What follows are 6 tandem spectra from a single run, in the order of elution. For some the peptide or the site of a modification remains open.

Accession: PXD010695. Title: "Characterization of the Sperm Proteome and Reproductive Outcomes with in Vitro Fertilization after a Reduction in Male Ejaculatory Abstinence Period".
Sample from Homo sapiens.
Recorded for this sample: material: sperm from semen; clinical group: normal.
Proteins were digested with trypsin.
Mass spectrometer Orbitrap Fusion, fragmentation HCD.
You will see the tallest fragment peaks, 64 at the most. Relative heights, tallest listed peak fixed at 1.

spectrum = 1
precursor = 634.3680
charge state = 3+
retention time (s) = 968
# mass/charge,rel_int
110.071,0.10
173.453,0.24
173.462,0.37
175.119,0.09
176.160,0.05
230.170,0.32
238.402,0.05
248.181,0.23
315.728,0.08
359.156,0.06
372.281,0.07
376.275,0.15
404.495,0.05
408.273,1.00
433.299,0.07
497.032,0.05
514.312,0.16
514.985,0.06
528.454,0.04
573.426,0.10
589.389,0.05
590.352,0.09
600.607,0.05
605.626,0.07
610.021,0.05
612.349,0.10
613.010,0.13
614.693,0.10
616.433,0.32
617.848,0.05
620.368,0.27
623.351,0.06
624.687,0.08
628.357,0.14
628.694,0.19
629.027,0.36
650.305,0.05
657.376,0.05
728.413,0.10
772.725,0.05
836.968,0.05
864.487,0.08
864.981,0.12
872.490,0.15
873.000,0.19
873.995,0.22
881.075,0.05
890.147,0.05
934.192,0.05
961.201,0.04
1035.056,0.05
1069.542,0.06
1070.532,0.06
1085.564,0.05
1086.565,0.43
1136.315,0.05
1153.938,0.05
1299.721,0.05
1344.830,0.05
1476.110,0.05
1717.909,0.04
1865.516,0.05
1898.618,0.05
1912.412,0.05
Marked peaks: none
Candidate: unknown

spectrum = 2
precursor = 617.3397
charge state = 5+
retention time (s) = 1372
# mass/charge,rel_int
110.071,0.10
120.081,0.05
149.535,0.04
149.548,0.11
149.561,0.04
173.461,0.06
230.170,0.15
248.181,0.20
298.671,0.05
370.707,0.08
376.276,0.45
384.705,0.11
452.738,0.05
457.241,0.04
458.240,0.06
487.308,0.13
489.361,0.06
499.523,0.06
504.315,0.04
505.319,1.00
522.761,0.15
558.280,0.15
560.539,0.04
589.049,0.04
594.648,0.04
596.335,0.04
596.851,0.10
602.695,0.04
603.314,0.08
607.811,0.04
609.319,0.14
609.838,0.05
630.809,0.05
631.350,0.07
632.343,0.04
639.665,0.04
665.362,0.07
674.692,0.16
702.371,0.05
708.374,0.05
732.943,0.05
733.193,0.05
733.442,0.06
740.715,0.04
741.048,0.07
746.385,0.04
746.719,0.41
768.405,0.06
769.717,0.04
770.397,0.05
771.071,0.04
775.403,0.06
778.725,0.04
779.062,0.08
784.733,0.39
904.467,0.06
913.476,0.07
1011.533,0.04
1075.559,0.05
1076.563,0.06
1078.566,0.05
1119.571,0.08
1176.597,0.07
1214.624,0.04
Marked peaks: none
Candidate: no reliable match

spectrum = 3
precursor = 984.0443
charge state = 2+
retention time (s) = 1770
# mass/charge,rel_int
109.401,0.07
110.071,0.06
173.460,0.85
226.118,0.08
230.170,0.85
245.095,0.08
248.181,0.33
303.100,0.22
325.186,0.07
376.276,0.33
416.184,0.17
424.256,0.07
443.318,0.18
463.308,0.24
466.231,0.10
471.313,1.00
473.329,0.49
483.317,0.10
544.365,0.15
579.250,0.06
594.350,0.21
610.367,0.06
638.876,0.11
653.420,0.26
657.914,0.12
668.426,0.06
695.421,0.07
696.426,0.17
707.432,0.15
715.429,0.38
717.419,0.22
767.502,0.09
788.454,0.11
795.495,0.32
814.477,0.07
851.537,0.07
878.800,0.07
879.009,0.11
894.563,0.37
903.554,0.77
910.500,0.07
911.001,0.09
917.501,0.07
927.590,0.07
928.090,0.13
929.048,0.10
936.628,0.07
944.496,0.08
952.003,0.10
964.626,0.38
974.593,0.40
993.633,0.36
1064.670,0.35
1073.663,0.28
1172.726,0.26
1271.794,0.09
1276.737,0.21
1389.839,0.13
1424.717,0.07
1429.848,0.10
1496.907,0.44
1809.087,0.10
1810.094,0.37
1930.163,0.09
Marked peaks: none
Candidate: no reliable match
Seems to contain ions of: (tmt)-K(tmt)YTLPPGVDPTQVSSSLSPEGTLTVEAPM(ox)PK(tmt), charge 4, m/z 983.29; its peaks: 376.276 [y1], 473.329 [y2], 717.419 [y4], 788.454 [y5], 851.537 [b3], 917.501 [y6], 964.626 [b4], 1429.848 [b9]

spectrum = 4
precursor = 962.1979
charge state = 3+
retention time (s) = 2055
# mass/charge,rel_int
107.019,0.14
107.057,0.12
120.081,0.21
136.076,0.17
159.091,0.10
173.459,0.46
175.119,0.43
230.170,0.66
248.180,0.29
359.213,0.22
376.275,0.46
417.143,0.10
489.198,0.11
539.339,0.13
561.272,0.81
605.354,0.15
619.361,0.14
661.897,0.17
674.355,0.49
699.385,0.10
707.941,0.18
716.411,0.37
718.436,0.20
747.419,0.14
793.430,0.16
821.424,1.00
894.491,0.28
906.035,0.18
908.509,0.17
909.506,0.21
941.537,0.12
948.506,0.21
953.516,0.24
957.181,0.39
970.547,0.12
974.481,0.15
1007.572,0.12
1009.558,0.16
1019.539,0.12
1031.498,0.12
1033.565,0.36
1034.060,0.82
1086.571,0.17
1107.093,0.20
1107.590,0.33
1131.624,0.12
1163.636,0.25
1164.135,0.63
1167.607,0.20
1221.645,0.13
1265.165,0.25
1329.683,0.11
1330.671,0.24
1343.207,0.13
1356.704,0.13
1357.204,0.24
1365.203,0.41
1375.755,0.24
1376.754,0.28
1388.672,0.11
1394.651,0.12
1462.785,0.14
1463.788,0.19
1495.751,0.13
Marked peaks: none
Candidate: not identified

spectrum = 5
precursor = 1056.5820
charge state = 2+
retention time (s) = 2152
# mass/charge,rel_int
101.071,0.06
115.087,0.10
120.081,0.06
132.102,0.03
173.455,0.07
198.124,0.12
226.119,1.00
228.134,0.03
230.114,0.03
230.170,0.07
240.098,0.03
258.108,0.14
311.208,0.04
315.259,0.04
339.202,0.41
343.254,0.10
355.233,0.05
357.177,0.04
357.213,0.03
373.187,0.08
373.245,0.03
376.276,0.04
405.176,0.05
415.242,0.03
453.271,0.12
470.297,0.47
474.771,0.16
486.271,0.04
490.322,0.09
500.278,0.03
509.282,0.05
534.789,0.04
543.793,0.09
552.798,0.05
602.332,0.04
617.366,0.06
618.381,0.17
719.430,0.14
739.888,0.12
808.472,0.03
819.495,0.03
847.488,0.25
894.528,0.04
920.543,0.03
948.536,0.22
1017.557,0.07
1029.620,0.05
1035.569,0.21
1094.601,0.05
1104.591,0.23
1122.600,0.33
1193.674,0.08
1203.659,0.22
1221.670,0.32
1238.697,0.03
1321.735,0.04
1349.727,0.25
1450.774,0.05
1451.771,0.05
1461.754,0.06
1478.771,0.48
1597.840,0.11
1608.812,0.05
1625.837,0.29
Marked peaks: none
Candidate: none found

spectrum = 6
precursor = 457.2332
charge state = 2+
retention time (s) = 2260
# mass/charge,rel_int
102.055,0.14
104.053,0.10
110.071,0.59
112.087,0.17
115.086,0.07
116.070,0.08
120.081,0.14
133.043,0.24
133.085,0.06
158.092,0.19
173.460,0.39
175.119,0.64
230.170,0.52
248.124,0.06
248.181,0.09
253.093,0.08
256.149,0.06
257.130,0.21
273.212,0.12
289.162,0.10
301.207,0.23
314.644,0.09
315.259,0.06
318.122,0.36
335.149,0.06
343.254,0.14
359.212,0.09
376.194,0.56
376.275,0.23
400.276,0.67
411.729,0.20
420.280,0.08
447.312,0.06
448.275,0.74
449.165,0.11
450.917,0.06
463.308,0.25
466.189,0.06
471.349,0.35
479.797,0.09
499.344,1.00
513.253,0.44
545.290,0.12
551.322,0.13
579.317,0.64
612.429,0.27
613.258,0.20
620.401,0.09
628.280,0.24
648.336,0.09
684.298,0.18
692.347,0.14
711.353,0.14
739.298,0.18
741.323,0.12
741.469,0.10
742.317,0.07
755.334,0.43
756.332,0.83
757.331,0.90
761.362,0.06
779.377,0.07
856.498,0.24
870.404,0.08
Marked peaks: none
Candidate: not identified